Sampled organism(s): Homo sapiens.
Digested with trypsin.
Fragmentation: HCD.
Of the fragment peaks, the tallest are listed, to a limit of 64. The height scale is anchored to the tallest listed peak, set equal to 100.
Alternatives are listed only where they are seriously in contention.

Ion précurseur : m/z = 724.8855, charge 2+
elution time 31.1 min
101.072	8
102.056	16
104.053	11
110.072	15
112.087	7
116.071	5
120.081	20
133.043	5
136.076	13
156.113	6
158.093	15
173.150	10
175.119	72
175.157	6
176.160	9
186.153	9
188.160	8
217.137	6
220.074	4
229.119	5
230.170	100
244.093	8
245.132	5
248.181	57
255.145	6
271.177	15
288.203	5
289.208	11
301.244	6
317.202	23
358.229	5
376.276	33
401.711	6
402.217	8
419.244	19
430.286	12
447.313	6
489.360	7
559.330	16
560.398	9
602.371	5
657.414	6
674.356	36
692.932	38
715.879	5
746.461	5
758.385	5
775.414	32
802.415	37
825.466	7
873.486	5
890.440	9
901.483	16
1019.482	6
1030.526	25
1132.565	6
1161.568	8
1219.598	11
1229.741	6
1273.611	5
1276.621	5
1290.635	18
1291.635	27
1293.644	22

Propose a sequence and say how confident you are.
* [TMT6plex]-SLEDQVEMLR, probability 0.99

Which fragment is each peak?
101.07 -> imm(Q), 102.06 -> imm(E), 104.05 -> imm(M), 112.09 -> imm(R-NH3), 158.09 -> y1-NH3+, 175.12 -> y1+, 217.14 -> internal ML-CO, 229.12 -> internal VE, 230.17 -> intact tag, 244.09 -> internal DQ, 245.13 -> internal ML, 271.18 -> y2-NH3+, 288.20 -> y2+, 289.21 -> a1+, 317.20 -> b1+, 402.22 -> y3-NH3+, 419.24 -> y3+, 430.29 -> b2+, 559.33 -> b3+, 674.36 -> b4+, 715.88 -> precursor-H2O++, 758.39 -> y6-NH3+, 775.41 -> y6+, 802.42 -> b5+, 873.49 -> a6+, 890.44 -> y7+, 901.48 -> b6+, 1019.48 -> y8+, 1030.53 -> b7+, 1132.57 -> y9+, 1161.57 -> b8+

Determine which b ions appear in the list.
b1, b2, b3, b4, b5, b6, b7 and b8.

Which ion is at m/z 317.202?
mz=317.202; ion=b1+; description=the first residue (S), charge 1+

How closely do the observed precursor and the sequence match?
+1.4 ppm, based on a calculated m/z of 724.8845.